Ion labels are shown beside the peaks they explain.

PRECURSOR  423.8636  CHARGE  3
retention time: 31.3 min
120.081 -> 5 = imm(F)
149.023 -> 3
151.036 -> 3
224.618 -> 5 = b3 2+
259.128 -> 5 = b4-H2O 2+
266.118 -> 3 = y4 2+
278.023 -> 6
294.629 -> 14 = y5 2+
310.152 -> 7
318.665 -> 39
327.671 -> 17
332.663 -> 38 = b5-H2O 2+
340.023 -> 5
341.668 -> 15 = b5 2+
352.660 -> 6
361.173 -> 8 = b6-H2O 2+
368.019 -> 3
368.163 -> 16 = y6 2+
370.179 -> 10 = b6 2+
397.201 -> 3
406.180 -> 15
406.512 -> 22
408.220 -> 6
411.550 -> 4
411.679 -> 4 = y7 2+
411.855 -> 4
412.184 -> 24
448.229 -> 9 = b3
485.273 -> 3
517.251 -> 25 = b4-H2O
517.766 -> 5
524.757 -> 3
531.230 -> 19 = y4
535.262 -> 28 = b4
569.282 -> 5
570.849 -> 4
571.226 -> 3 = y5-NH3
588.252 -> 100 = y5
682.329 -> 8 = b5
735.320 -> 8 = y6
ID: RYQSFGNNHF
Confidence: probable
Could also be: n/a
Modified residues: none
Formula: C57H76N18O16
Calculated monoisotopic mass: 1268.5687 Da
Precursor error: +0.2 ppm
Taxon: Homo sapiens
Neutral mass: 1268.569 Da
Order not fixed by the main ion series: R1-Q3, N7-F10

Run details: Derived from Homo sapiens. Sample conditions: extract: HLA ligand immunoaffinity purification; method: Orbitrap Fusion Lumos DDA. Protease treatment was omitted before the peptides were measured. The fragmentation method was CID.